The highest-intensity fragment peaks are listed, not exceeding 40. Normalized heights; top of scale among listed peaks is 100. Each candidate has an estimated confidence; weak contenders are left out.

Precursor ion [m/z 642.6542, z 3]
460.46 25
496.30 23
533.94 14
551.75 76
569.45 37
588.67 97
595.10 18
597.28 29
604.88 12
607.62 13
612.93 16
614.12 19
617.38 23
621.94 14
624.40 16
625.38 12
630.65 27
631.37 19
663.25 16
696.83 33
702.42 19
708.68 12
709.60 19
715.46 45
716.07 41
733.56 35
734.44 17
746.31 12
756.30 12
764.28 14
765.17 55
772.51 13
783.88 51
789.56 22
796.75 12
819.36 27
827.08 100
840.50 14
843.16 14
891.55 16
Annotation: no assignments
Best match: unknown
Neutral mass: 1924.941 Da

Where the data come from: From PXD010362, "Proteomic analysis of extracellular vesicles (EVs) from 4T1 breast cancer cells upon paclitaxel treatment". Sample source (organism): Mus musculus. Conditions of this sample: strain: 4T1; material: extracellular vesicles; treatment: vehicle (cremophor); time: 72 h; medium: EV-depleted medium with 5% FBS. Instrument: LTQ Orbitrap Elite. The fragment scans are low resolution (about ±0.5 m/z).